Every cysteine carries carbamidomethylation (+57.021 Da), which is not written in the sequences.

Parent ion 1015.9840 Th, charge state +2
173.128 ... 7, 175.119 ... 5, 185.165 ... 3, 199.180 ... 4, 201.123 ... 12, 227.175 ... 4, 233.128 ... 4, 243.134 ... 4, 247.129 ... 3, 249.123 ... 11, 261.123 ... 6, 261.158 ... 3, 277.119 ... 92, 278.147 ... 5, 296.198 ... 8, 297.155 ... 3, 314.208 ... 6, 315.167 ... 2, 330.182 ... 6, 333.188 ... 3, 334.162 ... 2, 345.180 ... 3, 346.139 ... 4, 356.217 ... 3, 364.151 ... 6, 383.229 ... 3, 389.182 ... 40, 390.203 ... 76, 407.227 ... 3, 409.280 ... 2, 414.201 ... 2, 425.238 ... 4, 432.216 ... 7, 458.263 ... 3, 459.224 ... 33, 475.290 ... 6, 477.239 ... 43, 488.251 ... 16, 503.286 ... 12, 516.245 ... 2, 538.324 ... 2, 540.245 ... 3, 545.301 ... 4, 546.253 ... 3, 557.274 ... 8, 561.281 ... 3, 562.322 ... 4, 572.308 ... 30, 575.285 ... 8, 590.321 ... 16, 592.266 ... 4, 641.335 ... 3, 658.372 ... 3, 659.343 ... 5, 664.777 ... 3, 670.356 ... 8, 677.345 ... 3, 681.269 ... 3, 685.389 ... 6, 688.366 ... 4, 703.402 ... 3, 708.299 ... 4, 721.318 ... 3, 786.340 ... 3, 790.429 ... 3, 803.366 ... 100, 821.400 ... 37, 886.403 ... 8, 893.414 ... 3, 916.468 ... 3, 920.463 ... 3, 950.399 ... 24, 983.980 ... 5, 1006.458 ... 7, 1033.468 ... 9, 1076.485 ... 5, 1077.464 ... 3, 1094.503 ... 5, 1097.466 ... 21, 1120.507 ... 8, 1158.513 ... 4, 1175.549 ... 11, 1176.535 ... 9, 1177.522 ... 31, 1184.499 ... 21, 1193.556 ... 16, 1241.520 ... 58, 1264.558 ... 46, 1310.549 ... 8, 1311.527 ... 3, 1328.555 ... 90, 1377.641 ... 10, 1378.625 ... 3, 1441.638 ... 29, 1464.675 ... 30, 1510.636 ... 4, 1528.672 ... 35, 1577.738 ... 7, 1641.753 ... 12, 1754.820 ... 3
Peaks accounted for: 173.128: int LS-CO, 175.119: y1, 199.180: int IL-CO, 201.123: int LS, 227.175: int IL, 243.134: int EI, 249.123: a2, 277.119: b2, 296.198: int ILS-H2O, 314.208: int ILS, 333.188: y3, 356.217: int EIL, 390.203: b3, 459.224: y5-H2O, 475.290: a4, 477.239: y5, 503.286: b4, 562.322: a5, 572.308: b5-H2O, 590.321: b5, 592.266: y6, 664.777: y13++, 685.389: b6-H2O, 703.402: b6, 721.318: y14++, 786.340: y8-NH3, 790.429: b7, 803.366: y8, 886.403: y9-CH4SO, 916.468: b9-H2O, 950.399: y9, 983.980: prec-CH4SO++, 1033.468: y10-CH4SO, 1097.466: y10, 1120.507: y11-CH4SO, 1177.522: y12-CH4SO, 1184.499: y11, 1241.520: y12, 1264.558: y13-CH4SO, 1310.549: y13-H2O, 1311.527: y13-NH3, 1328.555: y13, 1377.641: y14-CH4SO, 1441.638: y14, 1464.675: y15-CH4SO, 1528.672: y15, 1577.738: b15-CH4SO, 1641.753: b15, 1754.820: y17
Possible sequences:
1. FEILSLSGSFM(+15.99)PNDSGGTR (high)
Calculated monoisotopic mass: 2029.9415 Da | Error: +5.9 ppm | Backbone bonds with an ion: 15 of 18 | Order not fixed by the main ion series: F1-E2, P12-N13, G17-T18

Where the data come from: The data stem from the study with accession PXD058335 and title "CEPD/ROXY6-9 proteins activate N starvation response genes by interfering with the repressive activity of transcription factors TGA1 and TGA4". Taxonomy: Arabidopsis thaliana. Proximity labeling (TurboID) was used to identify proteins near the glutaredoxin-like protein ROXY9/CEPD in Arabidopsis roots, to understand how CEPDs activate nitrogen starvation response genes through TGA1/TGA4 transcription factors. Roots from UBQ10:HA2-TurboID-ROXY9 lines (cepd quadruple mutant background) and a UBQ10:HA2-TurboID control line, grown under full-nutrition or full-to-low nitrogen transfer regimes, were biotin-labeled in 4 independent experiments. The sample was digested using trypsin. These spectra were measured on Q Exactive HF. Charge deconvolution was applied to those fragments whose charge was readable.